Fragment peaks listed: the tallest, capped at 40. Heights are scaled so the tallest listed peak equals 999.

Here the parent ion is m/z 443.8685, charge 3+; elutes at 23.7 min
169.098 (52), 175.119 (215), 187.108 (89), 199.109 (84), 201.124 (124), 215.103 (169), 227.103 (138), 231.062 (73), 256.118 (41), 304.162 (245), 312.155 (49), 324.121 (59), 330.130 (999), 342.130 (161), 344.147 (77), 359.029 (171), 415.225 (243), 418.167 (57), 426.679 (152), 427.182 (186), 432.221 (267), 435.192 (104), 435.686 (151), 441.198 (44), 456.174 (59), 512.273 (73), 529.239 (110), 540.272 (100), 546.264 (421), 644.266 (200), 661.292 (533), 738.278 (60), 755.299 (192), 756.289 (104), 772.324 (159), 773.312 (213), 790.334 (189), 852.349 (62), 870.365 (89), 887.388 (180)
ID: VDDLPEDNQER - 99%
Calculated monoisotopic mass: 1328.5844 Da | Mass error: -0.6 ppm | Matched intensity: 78% | Observed mass: 1328.584 Da
Annotation: 175.119 -> y(1); 187.108 -> a(2); 199.109 -> internal PE-CO; 215.103 -> b(2); 227.103 -> internal PE; 231.062 -> internal DD; 304.162 -> y(2); 324.121 -> internal PED-H2O; 330.130 -> b(3); 342.130 -> internal PED; 344.147 -> internal DDL; 432.221 -> y(3); 435.192 -> y(7)-H2O(2+); 435.686 -> y(7)-NH3(2+); 441.198 -> internal DDLP; 456.174 -> internal PEDN; 512.273 -> a(5); 529.239 -> y(4)-NH3; 540.272 -> b(5); 546.264 -> y(4); 644.266 -> y(5)-NH3; 661.292 -> y(5); 772.324 -> y(6)-H2O; 773.312 -> y(6)-NH3; 790.334 -> y(6); 870.365 -> y(7)-NH3; 887.388 -> y(7)

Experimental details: Source organism: Homo sapiens. Proteolytic enzyme: trypsin. For these spectra the fragmentation method was HCD.